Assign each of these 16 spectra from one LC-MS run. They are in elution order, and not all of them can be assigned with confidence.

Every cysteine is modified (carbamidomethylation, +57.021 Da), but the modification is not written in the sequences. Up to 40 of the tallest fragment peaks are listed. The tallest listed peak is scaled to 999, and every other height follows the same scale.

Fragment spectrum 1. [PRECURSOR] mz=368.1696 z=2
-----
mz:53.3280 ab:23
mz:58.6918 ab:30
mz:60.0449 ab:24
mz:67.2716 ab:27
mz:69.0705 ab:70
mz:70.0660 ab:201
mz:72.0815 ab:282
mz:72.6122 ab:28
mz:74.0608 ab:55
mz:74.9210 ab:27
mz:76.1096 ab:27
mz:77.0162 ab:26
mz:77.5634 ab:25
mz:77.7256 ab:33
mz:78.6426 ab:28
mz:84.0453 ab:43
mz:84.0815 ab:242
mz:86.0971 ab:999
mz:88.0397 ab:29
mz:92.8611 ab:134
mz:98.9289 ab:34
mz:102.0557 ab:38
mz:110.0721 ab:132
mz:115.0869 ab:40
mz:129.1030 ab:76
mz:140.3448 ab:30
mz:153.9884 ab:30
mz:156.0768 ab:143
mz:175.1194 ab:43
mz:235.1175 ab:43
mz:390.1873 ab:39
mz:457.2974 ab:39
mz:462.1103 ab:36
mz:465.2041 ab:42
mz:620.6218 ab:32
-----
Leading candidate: unidentified

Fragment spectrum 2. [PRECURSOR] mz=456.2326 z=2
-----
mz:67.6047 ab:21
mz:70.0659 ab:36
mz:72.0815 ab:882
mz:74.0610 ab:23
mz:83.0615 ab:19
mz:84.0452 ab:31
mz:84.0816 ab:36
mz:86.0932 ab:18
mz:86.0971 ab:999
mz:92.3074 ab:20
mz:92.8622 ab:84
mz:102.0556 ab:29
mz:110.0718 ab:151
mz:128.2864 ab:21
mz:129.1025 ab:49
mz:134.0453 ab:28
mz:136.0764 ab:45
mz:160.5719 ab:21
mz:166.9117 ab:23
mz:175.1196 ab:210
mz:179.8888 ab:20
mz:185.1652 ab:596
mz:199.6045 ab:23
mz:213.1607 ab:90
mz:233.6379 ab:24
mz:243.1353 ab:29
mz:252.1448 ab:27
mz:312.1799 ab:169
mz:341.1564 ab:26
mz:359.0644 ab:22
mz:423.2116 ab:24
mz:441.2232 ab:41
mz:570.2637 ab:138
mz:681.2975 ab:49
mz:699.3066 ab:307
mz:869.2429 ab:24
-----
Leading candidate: VIEEEHR - 85%; else other - 15%
Annotation: [(72.0815, "V immonium"), (84.0452, "E-H2O immonium"), (86.0971, "L/I immonium"), (102.0556, "E immonium"), (110.0718, "H immonium"), (175.1196, "y1+"), (185.1652, "a2+"), (213.1607, "b2+"), (243.1353, "internal IE"), (312.1799, "y2+"), (341.1564, "y5-H2O++"), (423.2116, "y3-H2O+"), (441.2232, "y3+"), (570.2637, "y4+"), (681.2975, "y5-H2O+"), (699.3066, "y5+")]

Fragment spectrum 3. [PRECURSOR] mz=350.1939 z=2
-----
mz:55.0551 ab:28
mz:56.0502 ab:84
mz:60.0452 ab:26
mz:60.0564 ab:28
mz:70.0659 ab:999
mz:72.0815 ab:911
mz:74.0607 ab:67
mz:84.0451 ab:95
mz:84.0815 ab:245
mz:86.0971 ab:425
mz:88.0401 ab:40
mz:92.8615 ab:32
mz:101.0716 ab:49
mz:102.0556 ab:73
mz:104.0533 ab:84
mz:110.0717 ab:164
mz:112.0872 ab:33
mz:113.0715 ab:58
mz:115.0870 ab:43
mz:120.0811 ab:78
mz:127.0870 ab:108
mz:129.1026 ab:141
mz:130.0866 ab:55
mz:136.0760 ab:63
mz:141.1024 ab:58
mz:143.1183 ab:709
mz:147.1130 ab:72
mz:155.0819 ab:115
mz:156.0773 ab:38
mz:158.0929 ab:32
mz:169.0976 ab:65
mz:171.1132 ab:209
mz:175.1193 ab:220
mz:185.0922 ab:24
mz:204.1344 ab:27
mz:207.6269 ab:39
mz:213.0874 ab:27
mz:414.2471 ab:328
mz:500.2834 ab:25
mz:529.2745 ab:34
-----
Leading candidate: not identified

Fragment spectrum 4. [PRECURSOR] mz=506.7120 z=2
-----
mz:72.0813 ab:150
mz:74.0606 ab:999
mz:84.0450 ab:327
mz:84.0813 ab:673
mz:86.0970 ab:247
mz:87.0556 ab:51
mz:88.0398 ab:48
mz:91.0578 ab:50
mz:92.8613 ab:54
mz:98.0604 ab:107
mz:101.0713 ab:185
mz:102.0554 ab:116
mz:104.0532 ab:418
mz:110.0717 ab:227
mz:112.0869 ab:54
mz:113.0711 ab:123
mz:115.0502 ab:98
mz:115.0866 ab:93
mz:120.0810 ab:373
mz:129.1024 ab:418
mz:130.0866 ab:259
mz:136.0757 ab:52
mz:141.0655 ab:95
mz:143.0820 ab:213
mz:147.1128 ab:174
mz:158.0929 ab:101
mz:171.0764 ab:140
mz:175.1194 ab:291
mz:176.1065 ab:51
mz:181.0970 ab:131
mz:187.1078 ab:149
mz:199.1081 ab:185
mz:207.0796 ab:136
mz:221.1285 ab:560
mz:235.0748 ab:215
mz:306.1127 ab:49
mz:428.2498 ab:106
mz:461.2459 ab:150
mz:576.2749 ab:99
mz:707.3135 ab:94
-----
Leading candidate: M[Oxidation]SAMDNATR - 80%; else other - 20%
Annotation: [(74.0606, "T immonium"), (87.0556, "N immonium"), (88.0398, "D immonium"), (104.0532, "M immonium"), (112.0869, "R-NH3 immonium"), (158.0929, "y1-NH3+"), (171.0764, "b2-CH4SO+"), (175.1194, "y1+"), (207.0796, "a2+"), (235.0748, "b2+"), (306.1127, "b3+"), (461.2459, "y4+"), (576.2749, "y5+"), (707.3135, "y6+")]

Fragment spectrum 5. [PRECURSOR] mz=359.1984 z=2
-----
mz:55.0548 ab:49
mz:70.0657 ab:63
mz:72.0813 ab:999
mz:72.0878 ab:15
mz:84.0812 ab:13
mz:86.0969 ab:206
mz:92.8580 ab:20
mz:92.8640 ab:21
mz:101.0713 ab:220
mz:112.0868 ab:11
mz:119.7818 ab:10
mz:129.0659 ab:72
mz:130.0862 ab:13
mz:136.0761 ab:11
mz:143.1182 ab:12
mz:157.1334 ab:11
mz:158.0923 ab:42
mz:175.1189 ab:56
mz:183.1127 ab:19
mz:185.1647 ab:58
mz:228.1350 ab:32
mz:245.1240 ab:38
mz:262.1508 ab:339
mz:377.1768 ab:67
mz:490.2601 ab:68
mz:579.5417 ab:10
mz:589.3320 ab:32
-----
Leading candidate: GAVLDSR - 85%; else other - 15%
Annotation: [(72.0813, "V immonium"), (86.0969, "L/I immonium"), (101.0713, "a2+"), (112.0868, "R-NH3 immonium"), (129.0659, "b2+"), (158.0923, "y1-NH3+"), (175.1189, "y1+"), (228.1350, "b3+"), (245.1240, "y2-NH3+"), (262.1508, "y2+"), (377.1768, "y3+"), (490.2601, "y4+"), (589.3320, "y5+")]

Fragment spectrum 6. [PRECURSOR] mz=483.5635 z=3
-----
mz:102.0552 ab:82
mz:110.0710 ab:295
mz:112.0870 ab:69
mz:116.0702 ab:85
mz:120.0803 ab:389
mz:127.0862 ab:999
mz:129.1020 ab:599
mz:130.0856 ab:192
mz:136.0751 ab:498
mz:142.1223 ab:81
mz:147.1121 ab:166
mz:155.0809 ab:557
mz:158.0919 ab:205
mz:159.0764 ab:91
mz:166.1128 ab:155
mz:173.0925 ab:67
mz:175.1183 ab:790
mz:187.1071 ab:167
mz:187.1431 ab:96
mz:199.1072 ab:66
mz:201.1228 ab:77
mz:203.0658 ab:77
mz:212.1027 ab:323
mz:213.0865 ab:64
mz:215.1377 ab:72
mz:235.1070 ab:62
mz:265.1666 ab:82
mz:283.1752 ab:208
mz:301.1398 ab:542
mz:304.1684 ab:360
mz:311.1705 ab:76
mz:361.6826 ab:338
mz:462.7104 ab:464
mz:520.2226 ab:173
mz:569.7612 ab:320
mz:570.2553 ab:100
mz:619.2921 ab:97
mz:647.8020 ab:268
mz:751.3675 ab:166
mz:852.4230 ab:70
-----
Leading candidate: GPAVTDADDFERR - 60%; else other - 40%
Annotation: [(102.0552, "E immonium"), (112.0870, "R-NH3 immonium"), (120.0803, "F immonium"), (127.0862, "a2+"), (155.0809, "b2+"), (158.0919, "y1-NH3+"), (166.1128, "y2++"), (175.1183, "y1+"), (201.1228, "internal VT"), (304.1684, "y4++"), (361.6826, "y5++"), (647.8020, "y11++")]

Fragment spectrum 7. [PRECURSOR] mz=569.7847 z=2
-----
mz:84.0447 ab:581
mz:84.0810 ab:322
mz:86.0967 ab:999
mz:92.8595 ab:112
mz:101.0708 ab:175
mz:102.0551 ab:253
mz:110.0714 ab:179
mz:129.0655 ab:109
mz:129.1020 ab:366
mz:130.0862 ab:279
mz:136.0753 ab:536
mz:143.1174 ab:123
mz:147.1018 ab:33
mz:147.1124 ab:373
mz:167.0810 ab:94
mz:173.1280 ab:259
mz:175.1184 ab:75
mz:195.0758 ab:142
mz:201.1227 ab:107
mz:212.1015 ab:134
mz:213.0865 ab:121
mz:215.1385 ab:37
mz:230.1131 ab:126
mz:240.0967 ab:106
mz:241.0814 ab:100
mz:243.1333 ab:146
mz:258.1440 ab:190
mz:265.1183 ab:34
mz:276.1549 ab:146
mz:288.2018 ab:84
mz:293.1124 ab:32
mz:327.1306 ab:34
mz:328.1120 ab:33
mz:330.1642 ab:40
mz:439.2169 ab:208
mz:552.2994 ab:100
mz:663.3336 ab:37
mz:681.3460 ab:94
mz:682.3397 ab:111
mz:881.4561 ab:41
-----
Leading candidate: QESLEIYEK - 99%
Annotation: [(84.0447, "E-H2O immonium"), (84.0810, "K-NH3 immonium"), (86.0967, "L/I immonium"), (101.0708, "a1+"), (102.0551, "E immonium"), (129.1020, "y1-H2O+"), (130.0862, "y1-NH3+"), (136.0753, "Y immonium"), (147.1124, "y1+"), (173.1280, "internal SL-CO"), (201.1227, "internal SL"), (215.1385, "internal LE-CO"), (230.1131, "a2+"), (240.0967, "b2-H2O+"), (241.0814, "b2-NH3+"), (243.1333, "internal LE"), (258.1440, "y2-H2O+"), (265.1183, "internal YE-CO"), (276.1549, "y2+"), (293.1124, "internal YE"), (327.1306, "b3-H2O+"), (328.1120, "b3-NH3+"), (330.1642, "internal ESL"), (439.2169, "y3+"), (552.2994, "y4+"), (663.3336, "y5-H2O+"), (681.3460, "y5+"), (682.3397, "b6-H2O+"), (881.4561, "y7+")]

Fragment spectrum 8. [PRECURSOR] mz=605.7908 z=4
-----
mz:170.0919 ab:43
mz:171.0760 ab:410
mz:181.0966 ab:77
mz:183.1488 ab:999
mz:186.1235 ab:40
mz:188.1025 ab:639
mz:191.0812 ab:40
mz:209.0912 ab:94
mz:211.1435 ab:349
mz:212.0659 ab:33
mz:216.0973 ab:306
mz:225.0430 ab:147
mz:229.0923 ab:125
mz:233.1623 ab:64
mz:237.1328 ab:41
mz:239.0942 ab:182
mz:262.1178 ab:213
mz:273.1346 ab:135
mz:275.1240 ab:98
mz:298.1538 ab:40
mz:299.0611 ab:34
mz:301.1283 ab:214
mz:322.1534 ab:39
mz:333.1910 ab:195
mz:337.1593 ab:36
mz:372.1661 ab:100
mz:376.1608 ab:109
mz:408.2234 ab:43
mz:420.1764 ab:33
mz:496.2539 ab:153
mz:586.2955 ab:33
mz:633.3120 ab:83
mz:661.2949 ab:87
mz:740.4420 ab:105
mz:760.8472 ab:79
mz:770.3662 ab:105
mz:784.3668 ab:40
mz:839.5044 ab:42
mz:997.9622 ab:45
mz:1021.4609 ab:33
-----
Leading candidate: NTPIFNNVAQHYNHHHYWK - 99%
Annotation: [(188.1025, "a2+"), (216.0973, "b2+"), (333.1910, "y2+"), (337.1593, "internal AQH"), (376.1608, "internal FNN"), (408.2234, "b4-H2O+"), (496.2539, "y3+"), (586.2955, "internal PIFNN"), (633.3120, "y4+"), (661.2949, "y9++"), (760.8472, "y11++"), (770.3662, "y5+"), (784.3668, "b7-NH3+"), (997.9622, "y15++")]

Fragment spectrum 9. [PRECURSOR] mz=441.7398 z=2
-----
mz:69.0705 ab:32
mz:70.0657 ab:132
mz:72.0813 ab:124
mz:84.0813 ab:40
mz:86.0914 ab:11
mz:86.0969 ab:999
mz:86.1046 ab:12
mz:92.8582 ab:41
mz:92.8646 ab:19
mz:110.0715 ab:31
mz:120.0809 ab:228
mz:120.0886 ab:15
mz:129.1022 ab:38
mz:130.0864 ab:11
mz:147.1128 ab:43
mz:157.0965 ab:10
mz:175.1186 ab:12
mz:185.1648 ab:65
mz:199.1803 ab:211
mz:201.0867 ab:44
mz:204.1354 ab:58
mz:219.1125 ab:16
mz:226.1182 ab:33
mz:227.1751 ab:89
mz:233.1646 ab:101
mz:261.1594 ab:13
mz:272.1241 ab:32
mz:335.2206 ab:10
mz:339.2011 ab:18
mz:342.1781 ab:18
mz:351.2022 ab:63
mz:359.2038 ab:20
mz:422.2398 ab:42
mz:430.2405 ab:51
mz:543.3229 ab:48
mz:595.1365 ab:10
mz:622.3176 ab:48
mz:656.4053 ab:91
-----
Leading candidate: IFAEAFGK - 80%; else other - 20%
Annotation: [(84.0813, "K-NH3 immonium"), (86.0969, "L/I immonium"), (120.0809, "F immonium"), (129.1022, "y1-H2O+"), (130.0864, "y1-NH3+"), (147.1128, "y1+"), (201.0867, "internal AE"), (204.1354, "y2+"), (219.1125, "internal FA"), (233.1646, "a2+"), (261.1594, "b2+"), (272.1241, "internal AEA"), (351.2022, "y3+"), (422.2398, "y4+"), (622.3176, "y6+")]

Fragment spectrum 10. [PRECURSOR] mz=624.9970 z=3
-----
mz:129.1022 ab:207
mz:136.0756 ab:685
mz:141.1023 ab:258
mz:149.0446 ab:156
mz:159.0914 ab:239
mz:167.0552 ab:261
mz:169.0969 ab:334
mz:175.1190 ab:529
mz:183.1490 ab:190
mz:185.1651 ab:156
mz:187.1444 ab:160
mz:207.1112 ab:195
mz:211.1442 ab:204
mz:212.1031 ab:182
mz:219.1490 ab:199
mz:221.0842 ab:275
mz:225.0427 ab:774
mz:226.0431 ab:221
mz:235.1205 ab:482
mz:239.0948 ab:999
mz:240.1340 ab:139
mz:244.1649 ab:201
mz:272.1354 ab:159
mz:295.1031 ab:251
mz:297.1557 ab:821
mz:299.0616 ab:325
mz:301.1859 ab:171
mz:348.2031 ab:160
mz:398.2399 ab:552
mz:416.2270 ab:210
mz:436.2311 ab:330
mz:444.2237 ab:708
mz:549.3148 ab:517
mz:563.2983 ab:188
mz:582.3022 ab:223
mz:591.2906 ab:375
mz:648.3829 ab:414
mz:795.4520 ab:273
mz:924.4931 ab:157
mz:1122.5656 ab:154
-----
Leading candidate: YAPHLPAAQEFVLFNR - 90%
Annotation: [(136.0756, "Y immonium"), (175.1190, "y1+"), (207.1112, "a2+"), (240.1340, "internal PAA"), (272.1354, "y2-NH3+"), (348.2031, "internal PHL"), (436.2311, "y3+"), (549.3148, "y4+"), (582.3022, "b5+"), (648.3829, "y5+"), (795.4520, "y6+"), (924.4931, "y7+")]

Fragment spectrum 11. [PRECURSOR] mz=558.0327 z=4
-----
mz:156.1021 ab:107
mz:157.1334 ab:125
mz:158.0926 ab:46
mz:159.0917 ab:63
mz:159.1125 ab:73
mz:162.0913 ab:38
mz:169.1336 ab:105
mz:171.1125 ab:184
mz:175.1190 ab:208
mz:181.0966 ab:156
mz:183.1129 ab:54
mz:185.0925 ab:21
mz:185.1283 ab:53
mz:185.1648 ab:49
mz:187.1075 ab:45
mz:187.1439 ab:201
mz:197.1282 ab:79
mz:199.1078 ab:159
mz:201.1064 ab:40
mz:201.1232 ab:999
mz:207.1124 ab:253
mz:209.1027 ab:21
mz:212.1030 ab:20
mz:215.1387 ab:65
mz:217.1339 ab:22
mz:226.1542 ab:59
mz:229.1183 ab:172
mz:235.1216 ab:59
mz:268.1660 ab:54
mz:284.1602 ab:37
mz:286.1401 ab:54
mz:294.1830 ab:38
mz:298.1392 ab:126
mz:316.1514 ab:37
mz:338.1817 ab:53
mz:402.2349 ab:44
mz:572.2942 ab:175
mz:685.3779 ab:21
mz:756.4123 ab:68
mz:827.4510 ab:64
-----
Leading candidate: DISFPTISAFGEHAAIPHYR - 90%
Annotation: [(157.1334, "internal AI-CO"), (158.0926, "y1-NH3+"), (171.1125, "internal PT-CO"), (175.1190, "y1+"), (181.0966, "internal PT-H2O"), (185.1283, "internal AI"), (187.1439, "internal TI-CO"), (197.1282, "internal TI-H2O"), (199.1078, "internal PT"), (201.1232, "a2+"), (209.1027, "internal HA"), (215.1387, "internal TI"), (229.1183, "b2+"), (298.1392, "b3-H2O+"), (316.1514, "b3+"), (338.1817, "y2+"), (572.2942, "y4+"), (685.3779, "y5+"), (756.4123, "y6+"), (827.4510, "y7+")]

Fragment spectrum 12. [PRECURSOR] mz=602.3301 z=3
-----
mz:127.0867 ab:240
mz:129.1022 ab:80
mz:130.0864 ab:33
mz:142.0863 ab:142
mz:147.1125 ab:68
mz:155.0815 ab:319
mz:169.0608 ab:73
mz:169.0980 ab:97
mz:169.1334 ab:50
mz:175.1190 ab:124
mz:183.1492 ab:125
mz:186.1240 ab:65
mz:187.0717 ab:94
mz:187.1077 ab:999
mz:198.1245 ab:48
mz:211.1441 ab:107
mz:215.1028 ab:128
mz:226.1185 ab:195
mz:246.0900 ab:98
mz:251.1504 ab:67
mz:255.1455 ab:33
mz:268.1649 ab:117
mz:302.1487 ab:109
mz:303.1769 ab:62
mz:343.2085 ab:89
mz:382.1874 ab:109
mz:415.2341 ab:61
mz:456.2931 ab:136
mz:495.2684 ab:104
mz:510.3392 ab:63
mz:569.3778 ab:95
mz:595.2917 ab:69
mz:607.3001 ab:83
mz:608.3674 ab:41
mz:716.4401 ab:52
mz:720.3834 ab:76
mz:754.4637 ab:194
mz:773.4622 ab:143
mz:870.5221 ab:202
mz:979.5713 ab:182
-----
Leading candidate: DVGPLMNVPQPFHILK - 85%; else other - 15%
Annotation: [(129.1022, "y1-H2O+"), (130.0864, "y1-NH3+"), (147.1125, "y1+"), (187.1077, "a2+"), (215.1028, "b2+"), (268.1649, "internal GPL"), (382.1874, "internal PFH"), (495.2684, "internal PFHI"), (510.3392, "y4+"), (595.2917, "b6-H2O+"), (607.3001, "internal PQPFH"), (720.3834, "internal PQPFHI"), (754.4637, "y6+"), (979.5713, "y8+")]

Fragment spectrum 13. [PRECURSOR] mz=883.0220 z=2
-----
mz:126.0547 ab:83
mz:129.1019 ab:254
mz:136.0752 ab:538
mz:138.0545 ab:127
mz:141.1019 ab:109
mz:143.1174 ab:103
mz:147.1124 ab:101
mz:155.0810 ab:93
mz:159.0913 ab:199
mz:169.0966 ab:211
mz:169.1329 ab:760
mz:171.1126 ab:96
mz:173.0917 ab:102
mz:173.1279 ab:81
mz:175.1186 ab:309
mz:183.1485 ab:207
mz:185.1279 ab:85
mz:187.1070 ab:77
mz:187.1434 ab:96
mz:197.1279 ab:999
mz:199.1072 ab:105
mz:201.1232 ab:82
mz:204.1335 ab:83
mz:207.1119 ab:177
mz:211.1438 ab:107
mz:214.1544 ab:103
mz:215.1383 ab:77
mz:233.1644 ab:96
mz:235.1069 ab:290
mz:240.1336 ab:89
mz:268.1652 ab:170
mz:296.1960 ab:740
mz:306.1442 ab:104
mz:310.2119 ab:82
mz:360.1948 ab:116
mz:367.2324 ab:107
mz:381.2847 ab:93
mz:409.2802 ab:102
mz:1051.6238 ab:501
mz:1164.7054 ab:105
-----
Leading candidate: YAAPVVLPPTVAILGAGR - 85%; else other - 15%
Annotation: [(136.0752, "Y immonium"), (175.1186, "y1+"), (207.1119, "a2+"), (235.1069, "b2+"), (240.1336, "internal AAP"), (268.1652, "internal APV"), (296.1960, "internal PVV"), (306.1442, "b3+"), (310.2119, "internal VLP"), (360.1948, "y4+"), (367.2324, "internal APVV"), (409.2802, "internal PVVL"), (1051.6238, "y11+"), (1164.7054, "y12+")]

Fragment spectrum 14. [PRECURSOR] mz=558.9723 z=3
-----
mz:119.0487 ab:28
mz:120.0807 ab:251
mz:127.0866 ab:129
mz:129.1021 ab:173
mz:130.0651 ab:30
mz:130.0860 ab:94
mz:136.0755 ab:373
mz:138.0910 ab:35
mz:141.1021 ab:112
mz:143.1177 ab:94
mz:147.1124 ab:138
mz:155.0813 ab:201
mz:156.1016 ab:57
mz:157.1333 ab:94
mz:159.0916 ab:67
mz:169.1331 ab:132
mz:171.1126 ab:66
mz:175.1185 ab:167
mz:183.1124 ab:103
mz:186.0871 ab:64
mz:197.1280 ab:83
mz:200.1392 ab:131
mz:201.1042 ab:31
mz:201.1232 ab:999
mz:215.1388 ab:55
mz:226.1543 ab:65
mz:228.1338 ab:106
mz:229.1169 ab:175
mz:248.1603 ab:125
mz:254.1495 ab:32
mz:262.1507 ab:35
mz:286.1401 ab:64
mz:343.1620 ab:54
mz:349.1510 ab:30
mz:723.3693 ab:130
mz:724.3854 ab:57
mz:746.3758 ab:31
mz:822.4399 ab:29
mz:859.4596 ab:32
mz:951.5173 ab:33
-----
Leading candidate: no reliable match

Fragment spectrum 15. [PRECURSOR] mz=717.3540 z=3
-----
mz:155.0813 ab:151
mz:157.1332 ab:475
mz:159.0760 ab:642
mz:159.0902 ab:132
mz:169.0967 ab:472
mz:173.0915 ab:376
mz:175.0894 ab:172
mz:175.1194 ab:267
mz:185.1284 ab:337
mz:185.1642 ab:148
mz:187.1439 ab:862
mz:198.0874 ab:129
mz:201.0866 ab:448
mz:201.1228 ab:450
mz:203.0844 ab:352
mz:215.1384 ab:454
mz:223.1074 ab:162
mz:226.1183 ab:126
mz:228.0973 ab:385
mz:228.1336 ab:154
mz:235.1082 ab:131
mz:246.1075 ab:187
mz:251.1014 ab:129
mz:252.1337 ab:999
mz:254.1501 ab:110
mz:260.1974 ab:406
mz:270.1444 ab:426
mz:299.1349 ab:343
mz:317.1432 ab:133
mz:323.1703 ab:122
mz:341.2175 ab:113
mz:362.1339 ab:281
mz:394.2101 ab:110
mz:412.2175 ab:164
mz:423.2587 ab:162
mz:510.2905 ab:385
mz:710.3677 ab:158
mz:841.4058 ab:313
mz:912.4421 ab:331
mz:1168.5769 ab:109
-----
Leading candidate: TGSAYYAPATAAIAMAESYLK - 90%
Annotation: [(159.0760, "b2+"), (228.0973, "b3-H2O+"), (246.1075, "b3+"), (252.1337, "internal PAT-H2O"), (260.1974, "y2+"), (270.1444, "internal PAT"), (299.1349, "b4-H2O+"), (317.1432, "b4+"), (412.2175, "internal PATAA"), (423.2587, "y3+"), (510.2905, "y4+"), (710.3677, "y6+"), (841.4058, "y7+"), (912.4421, "y8+")]

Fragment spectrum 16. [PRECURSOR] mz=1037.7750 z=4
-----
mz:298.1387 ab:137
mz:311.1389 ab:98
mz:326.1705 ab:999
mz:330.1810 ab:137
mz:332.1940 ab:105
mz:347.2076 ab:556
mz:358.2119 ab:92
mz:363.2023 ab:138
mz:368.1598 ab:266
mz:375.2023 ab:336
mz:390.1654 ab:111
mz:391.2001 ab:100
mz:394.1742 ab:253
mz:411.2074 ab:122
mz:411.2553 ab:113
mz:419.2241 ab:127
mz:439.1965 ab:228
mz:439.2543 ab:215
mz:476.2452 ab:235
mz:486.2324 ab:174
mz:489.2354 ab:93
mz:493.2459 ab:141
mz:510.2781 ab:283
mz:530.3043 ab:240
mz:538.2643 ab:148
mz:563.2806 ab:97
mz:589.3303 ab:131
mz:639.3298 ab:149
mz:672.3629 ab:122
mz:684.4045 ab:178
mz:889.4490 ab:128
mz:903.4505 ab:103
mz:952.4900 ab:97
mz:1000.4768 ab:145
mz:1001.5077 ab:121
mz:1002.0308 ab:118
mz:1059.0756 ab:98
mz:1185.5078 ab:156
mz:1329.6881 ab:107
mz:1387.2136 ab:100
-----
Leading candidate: FGAVYPEVLAEAEDWGADLLVVGSHRPTMATYLLGSNAK - 60%; else other - 40%
Annotation: [(326.1705, "internal PEV"), (332.1940, "y3+"), (347.2076, "a4+"), (375.2023, "b4+"), (390.1654, "internal YPE"), (391.2001, "internal GAVY"), (419.2241, "y4+"), (439.2543, "internal PEVL"), (476.2452, "y5+"), (489.2354, "internal VYPE"), (510.2781, "y10-H2O++"), (538.2643, "b5+"), (589.3303, "y6+"), (639.3298, "internal PEVLAE"), (684.4045, "y7-H2O+")]

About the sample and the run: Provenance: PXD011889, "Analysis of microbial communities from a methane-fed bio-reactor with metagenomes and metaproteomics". The digestion used trypsin. The peptide ions were fragmented by HCD; the mass spectrometer was Q Exactive Plus.